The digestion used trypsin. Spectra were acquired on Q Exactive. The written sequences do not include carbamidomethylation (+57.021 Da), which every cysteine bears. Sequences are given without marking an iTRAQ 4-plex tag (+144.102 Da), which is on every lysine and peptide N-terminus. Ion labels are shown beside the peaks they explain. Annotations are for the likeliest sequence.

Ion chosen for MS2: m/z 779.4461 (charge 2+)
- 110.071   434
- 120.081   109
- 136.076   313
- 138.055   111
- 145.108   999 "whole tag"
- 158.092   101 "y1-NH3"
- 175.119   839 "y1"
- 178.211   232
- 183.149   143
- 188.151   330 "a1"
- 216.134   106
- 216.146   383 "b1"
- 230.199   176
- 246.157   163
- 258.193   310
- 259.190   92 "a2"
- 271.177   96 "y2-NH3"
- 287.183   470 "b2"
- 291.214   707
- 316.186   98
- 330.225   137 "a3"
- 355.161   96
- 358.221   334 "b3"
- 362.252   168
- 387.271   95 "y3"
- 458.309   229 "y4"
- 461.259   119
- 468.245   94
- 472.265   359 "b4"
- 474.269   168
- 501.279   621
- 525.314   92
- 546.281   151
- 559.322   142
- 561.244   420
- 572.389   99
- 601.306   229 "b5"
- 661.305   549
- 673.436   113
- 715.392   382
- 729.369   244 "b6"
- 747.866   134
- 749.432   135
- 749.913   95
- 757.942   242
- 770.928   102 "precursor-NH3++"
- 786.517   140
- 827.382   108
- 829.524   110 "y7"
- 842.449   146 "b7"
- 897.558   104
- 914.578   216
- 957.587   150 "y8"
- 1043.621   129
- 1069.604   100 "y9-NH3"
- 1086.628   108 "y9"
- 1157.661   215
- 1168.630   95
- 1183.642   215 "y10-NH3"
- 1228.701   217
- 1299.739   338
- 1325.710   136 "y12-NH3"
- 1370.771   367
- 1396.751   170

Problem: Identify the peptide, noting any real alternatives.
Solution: AAANEQLTR(+0.98)AVLR
Estimated confidence: 90%
Close rivals: none

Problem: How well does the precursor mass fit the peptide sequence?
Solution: Theoretical m/z 779.4451; mass error +1.3 ppm.

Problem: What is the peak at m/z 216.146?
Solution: Peak m/z 216.146 -> b1: the first residue (A), charge 1+.

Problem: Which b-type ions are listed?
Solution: b1, b2, b3, b4, b5, b6 and b7.

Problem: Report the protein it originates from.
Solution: MICOS complex subunit Mic19 (Chchd3, Q9CRB9), residues 96 to 108.